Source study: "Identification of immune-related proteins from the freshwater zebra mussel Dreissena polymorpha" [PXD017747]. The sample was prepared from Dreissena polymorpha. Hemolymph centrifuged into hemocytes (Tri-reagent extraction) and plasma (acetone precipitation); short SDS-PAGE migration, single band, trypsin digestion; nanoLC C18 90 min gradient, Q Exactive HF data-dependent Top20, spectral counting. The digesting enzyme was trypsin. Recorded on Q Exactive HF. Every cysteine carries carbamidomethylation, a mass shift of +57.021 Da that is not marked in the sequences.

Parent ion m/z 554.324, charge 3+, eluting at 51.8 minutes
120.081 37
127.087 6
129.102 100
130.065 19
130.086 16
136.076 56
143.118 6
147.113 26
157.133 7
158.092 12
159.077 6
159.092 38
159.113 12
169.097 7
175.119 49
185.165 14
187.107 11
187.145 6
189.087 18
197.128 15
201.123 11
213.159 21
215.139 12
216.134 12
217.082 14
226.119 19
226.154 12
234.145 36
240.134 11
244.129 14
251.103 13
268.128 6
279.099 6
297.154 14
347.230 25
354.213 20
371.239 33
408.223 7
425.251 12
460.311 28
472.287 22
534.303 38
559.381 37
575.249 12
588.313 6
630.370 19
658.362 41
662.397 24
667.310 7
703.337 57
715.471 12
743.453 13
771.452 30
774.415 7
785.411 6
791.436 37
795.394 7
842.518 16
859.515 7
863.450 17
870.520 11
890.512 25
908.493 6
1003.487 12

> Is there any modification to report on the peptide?
No, nothing to report.

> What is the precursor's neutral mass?
Take the m/z, subtract 1.00728, multiply what remains by 3, and you get 1659.950 Da.

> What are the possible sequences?
RTLTWLVEKYPVR
Match confidence: confident, 99%
Alternatives: none in contention

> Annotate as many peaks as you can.
  136.076 immonium Y
  175.119 y1+
  658.362 b5+
  534.303 y4+
  159.092 immonium W
  791.436 y6+
  371.239 b3+
  771.452 b6+
  890.512 y7+
  662.397 y5+
  472.287 b4+
  354.213 b3-NH3+
  630.370 a5+
  842.518 a7+
  743.453 a6+
  158.092 y1-NH3+
  870.520 b7+
  774.415 y6-NH3+

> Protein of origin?
Peptidase metallopeptidase domain-containing protein (DPMN_064345, A0A9D4CDF6), residues 130 to 142.

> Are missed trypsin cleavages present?
Missed sites: 2, after R1 and K9.